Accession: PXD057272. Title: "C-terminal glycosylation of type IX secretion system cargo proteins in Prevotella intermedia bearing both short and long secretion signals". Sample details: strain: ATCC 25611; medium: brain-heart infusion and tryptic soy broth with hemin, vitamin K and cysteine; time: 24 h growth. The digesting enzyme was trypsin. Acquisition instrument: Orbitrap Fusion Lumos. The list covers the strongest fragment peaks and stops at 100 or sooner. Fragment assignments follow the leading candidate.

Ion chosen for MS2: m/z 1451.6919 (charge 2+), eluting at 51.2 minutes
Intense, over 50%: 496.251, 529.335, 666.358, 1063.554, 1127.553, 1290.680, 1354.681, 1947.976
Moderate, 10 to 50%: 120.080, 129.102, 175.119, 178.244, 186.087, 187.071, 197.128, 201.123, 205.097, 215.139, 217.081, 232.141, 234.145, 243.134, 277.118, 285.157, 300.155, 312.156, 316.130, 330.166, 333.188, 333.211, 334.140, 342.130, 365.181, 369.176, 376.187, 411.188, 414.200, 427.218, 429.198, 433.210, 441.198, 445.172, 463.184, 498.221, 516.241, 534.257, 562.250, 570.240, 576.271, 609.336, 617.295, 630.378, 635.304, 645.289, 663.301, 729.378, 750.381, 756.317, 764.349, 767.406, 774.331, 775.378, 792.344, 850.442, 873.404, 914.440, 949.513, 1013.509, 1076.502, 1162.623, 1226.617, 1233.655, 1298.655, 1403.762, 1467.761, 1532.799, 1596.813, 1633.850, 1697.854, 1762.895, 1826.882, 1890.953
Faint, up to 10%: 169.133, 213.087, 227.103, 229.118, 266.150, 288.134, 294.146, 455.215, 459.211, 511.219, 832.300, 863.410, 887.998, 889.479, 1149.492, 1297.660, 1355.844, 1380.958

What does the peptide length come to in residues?
Number of residues: 27.

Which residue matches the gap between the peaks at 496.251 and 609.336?
The two peaks differ by 113.085; this matches leucine or isoleucine (L/I), residue mass 113.084.

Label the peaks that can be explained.
ion	m/z
y1 +R	175.119
y2 +G	232.141
y3 +T	333.188
y4 +Y	496.251
y5 +I	609.336
y6 +G	666.358
y7 +T	767.406
y8 +M[Oxidation]	914.440
y9 +V	1013.509
y10 +N	1127.553
y11 +V	1226.617
y12 +A	1297.660
y13 +G	1354.681
y14 +L	1467.761
y15 +E	1596.813
y16 +T	1697.854
y17 +E	1826.882
b2 +ES	217.081
b3 +L	330.166
b4 +E	459.211
b6 +GF	663.301
b7 +E	792.344
y7-17	750.381
y8-64	850.442
y9-64	949.513
y10-64	1063.554
y11-64	1162.623
y12-64	1233.655
y13-64	1290.680
y14-64	1403.762
y15-64	1532.799
y16-64	1633.850
y17-64	1762.895
y18-64	1890.953
y19-64	1947.976
b3-18	312.156
b4-18	441.198
b5-18	498.221
b6-18	645.289
b7-18	774.331
b8-18	873.404
a6	635.304
a7	764.349
VGQ internal	285.157
LEG internal	300.155
EGF-18 internal	316.130
EGF internal	334.140
FEV internal	376.187
EVGQ internal	414.200
GFEV internal	433.210
EGFE internal	463.184
F immonium	120.080
y12+i	1298.655

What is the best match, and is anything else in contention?
ESLEGFEVGQETELGAVNVM[Oxidation]TGIYTGR (confident)